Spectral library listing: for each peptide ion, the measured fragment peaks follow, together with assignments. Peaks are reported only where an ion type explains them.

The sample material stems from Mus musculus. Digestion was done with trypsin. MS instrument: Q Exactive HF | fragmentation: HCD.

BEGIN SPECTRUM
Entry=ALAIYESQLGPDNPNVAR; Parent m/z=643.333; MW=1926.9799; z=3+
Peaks
1. (127.087 10) "internal GP-28"
2. (136.076 59) "imm(Y)"
3. (143.118 10) "internal LG-28"
4. (155.082 9) "internal GP"
5. (157.134 100) "a2"
6. (171.113 8) "internal LG"
7. (175.119 33) "y1"
8. (185.129 68) "b2"
9. (212.103 12) "internal NP"
10. (213.087 16) "internal PD"
11. (216.098 19) "internal SQ"
12. (246.156 26) "y2"
13. (256.166 59) "b3"
14. (265.119 14) "internal YE-28"
15. (270.109 10) "internal GPD"
16. (293.113 23) "internal YE"
17. (327.130 28) "internal PDN"
18. (341.255 9) "a4"
19. (348.192 13) "internal AIY"
20. (369.250 9) "b4"
21. (556.321 79) "y5"
22. (670.365 65) "y6"
23. (785.390 19) "y7"
24. (882.445 58) "y8"
25. (922.442 9) "y9-17"
26. (939.466 66) "y9"
27. (1052.547 19) "y10"
END SPECTRUM
Probability correct: 0.90

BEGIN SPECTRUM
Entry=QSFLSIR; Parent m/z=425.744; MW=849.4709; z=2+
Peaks
1. (120.081 100) "imm(F)"
2. (158.093 18) "y1-17"
3. (173.129 20) "internal LS-28"
4. (175.119 68) "y1"
5. (183.113 6) "internal LS-18"
6. (188.104 4) "a2"
7. (198.088 19) "b2-18"
8. (199.072 9) "b2-17"
9. (201.124 14) "internal LS"
10. (207.113 9) "internal SF-28"
11. (235.108 4) "internal SF"
12. (271.177 9) "y2-17"
13. (288.203 12) "y2"
14. (358.209 5) "y3-17"
15. (375.235 58) "y3"
16. (488.320 35) "y4"
17. (635.389 34) "y5"
18. (722.423 16) "y6"
END SPECTRUM
Probability correct: 0.99